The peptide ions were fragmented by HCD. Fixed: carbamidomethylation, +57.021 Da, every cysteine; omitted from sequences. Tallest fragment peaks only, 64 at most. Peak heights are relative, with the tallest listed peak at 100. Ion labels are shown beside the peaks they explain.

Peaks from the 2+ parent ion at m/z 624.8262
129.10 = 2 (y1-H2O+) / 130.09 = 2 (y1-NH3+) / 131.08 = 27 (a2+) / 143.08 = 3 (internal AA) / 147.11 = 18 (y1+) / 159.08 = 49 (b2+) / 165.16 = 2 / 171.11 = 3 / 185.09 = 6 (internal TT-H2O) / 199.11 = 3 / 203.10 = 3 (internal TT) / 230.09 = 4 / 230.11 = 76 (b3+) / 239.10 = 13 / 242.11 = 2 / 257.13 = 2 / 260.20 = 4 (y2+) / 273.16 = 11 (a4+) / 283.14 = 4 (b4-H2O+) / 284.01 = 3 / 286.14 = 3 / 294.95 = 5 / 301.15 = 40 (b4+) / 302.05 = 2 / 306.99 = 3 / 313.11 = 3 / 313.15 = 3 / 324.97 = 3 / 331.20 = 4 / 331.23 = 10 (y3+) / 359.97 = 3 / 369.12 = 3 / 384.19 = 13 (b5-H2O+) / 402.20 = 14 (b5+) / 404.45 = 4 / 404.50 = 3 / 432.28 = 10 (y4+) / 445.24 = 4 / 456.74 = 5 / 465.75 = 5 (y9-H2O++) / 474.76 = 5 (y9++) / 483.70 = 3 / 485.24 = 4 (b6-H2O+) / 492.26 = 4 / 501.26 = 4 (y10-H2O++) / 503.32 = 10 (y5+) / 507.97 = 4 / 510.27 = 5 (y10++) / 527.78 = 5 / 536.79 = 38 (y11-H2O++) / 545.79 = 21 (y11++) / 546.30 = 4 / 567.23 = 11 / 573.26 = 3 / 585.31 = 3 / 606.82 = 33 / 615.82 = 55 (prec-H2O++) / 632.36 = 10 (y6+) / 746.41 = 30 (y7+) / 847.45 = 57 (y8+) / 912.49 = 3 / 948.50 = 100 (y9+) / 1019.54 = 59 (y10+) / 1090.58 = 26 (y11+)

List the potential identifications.
SAAATTNQ(deam)ATALK (95%)

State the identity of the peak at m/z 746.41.
Assignment for m/z 746.41: y7+, i.e. the last 7 residues (NQATALK), charge 1+.

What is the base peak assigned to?
mz=948.50; ion=y9+; description=the last 9 residues (TTNQATALK), charge 1+

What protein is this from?
Ameloblastin (AMBN, Q9NP70), residues 129 to 141.